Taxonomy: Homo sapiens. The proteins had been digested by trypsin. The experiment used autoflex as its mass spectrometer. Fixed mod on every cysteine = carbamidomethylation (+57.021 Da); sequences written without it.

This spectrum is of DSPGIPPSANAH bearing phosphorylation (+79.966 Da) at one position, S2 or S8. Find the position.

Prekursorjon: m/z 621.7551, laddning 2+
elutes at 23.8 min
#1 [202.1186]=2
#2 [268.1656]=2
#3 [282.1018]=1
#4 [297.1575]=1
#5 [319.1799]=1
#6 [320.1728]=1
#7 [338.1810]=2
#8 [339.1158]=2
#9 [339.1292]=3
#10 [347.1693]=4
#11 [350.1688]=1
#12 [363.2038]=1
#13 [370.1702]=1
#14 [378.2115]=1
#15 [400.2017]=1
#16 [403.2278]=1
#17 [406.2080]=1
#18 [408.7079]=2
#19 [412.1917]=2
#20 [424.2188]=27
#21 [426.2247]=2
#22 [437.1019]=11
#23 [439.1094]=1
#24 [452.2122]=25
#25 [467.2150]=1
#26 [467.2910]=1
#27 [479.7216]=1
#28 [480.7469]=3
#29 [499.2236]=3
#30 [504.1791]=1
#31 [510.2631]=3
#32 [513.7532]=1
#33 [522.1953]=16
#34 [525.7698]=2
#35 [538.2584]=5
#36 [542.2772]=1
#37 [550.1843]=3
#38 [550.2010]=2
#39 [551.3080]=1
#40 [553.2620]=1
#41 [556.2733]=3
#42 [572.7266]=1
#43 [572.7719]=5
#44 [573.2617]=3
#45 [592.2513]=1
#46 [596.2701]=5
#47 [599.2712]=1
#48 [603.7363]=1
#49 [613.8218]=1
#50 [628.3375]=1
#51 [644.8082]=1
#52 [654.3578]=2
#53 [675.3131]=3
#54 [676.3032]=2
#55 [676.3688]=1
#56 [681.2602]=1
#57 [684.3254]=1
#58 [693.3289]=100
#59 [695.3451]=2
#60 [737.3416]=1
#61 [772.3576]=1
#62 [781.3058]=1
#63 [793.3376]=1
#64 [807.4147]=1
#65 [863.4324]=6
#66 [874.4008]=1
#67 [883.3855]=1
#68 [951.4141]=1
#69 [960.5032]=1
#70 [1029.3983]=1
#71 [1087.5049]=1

S2 bears the modification, and the peptide is DS[Phospho]PGIPPSANAH. Evidence: b4 at 437.1019, y7 at 693.3289 and y9 at 863.4324. Fits S2. Does not fit S8.

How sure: very strong
Identified fragments: 412.19 (y4), 499.22 (y5), 596.27 (y6), 693.33 (y7), 347.17 (y7²⁺), 863.43 (y9), 960.50 (y10), 480.75 (y10²⁺), 437.10 (b4), 550.18 (b5), 675.31 (y7-H2O), 676.30 (y7-NH3), 282.10 (b3-H3PO4), 339.13 (b4-H3PO4), 452.21 (b5-H3PO4), 522.20 (a5), 572.77 (precursor-H3PO4²⁺), 268.17 (PGI internal), 370.17 (PSAN internal), 538.26 (PPSANA internal)